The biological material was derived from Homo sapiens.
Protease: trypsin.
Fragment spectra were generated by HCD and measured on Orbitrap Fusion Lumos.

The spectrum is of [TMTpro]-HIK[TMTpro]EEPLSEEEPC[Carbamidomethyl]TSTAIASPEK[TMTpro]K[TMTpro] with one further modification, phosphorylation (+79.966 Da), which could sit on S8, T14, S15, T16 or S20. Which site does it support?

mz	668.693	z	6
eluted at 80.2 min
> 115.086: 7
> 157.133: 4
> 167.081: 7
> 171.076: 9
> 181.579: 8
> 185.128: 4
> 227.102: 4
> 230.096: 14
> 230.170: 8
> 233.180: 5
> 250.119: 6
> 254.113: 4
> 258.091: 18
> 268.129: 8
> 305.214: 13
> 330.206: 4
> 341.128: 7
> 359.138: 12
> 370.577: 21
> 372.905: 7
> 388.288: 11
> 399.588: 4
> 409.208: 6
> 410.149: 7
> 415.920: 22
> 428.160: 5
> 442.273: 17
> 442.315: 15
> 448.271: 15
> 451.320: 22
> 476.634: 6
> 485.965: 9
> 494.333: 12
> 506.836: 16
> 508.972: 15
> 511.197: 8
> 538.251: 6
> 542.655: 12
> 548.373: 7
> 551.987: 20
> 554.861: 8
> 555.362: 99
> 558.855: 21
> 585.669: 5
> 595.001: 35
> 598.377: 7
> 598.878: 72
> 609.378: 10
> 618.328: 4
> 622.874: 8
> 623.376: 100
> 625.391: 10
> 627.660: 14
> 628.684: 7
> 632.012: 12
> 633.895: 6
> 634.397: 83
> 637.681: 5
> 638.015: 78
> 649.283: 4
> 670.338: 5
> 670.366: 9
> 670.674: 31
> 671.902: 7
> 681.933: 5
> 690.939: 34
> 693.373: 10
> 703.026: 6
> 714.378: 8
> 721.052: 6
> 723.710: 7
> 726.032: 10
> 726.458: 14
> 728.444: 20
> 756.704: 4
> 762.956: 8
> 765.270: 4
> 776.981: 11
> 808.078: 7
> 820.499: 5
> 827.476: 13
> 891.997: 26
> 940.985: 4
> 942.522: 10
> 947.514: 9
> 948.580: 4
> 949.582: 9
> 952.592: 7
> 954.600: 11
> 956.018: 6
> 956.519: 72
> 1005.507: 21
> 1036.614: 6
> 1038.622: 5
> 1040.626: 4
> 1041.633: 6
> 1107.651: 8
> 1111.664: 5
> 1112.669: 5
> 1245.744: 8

S8 is the modified position, so the peptide reads [TMTpro]-HIK[TMTpro]EEPLS[Phospho]EEEPC[Carbamidomethyl]TSTAIASPEK[TMTpro]K[TMTpro]. Checked against b10+++ at 627.660, b11+++ at 670.674 and b11++ at 1005.507: S8 fits, no fit for T14. What is seen for b10+++ at 627.660, b11+++ at 670.674 and b11++ at 1005.507 fits S8 and does not fit S15. What is seen for b10+++ at 627.660, b11+++ at 670.674 and b11++ at 1005.507 fits S8 and does not fit T16.

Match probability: 99%
What each peak is:
int. AI-CO	157.13
int. AI	185.13
int. EP	227.10
int. PC[Carbamidomethyl]-CO	230.10
int. PC[Carbamidomethyl]	258.09
tag ion	305.21
int. PC[Carbamidomethyl]T-H2O	341.13
int. PC[Carbamidomethyl]T	359.14
y4+++	370.58
b4+++	372.91
y5+++	399.59
b5+++	415.92
b1	442.27
y2++	442.32
b6+++	448.27
y1	451.32
b7+++	485.97
b3++	494.33
y3++	506.84
b2	555.36
b4++	558.86
y5++	598.88
b5++	623.38
y6-H2O++	625.39
b10+++	627.66
y6++	634.40
b11+++	670.67
b6++	671.90
y7-H2O++	681.93
y7++	690.94
b12+++	703.03
y8++	726.46
b7++	728.44
b8-H3PO4++	762.96
int. PLS[Phospho]EEE	765.27
y9++	776.98
y10++	820.50
b9-H3PO4++	827.48
b10-H3PO4++	892.00
b10++	940.99
y12-NH3++	942.52
b11-H3PO4++	956.52
b11++	1005.51
b5	1245.74